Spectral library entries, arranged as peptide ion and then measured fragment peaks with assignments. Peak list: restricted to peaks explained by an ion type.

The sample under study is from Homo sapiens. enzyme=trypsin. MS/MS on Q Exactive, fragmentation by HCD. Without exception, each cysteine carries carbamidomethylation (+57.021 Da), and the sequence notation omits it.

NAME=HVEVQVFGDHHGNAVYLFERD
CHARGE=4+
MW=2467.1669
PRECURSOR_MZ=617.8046
idx|质荷比|相对强度 %|归属
1|110.072|40|Imm-H
2|120.082|60|Imm-F
3|136.076|68|Imm-Y
4|209.142|19|a2
5|237.137|28|b2
6|249.162|17|int(YL-CO)
7|261.159|9|int(LF)
8|277.156|11|int(YL)
9|297.157|17|b5 2+
10|348.166|15|b3-H2O
11|366.181|9|b3
12|419.189|19|y3
13|465.248|31|b4
14|486.232|32|b13 3+
15|509.912|25|b14 3+
16|566.260|88|y4
17|593.305|38|b5
18|679.345|63|y5
19|692.372|26|b6
20|728.844|35|b13 2+
21|729.345|36|y12 2+
22|755.853|11|b14-NH3 2+
23|764.360|60|b14 2+
24|805.386|10|b15-NH3 2+
25|813.896|22|b15 2+
26|842.411|100|y6
27|888.911|17|y15 2+
28|889.414|30|y15 2+ 13C
29|895.434|8|b16 2+
30|938.459|10|y16 2+
31|993.498|8|b9-H2O
32|994.492|10|y8-H2O
33|1011.487|10|b9
34|1183.579|11|y10
Match probability: 0.99